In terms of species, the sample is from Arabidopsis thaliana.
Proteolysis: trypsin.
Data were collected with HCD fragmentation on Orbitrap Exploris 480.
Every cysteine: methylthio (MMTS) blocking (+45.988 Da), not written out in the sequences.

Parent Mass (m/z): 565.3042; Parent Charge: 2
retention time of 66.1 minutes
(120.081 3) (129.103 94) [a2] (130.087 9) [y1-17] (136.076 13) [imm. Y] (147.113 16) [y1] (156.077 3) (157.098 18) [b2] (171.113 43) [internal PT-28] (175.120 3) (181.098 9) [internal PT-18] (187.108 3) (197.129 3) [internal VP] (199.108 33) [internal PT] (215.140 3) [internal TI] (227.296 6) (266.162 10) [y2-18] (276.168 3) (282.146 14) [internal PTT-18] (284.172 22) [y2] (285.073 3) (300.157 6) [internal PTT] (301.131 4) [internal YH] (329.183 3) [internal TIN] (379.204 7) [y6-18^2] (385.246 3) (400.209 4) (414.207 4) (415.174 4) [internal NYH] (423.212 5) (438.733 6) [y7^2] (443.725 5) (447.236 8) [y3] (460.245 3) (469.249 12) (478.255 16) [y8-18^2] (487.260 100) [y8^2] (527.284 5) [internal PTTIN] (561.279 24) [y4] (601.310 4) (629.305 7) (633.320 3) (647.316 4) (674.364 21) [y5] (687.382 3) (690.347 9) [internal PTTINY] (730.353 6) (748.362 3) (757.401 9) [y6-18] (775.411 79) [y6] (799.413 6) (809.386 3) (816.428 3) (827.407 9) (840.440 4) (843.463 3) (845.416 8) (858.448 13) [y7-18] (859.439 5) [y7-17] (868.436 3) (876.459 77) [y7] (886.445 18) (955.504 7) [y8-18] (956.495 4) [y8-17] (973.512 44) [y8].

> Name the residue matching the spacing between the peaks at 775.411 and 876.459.
The two peaks differ by 101.048; this matches threonine (T), residue mass 101.048.

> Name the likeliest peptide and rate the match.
{"GVPTTINYHK": "99%"}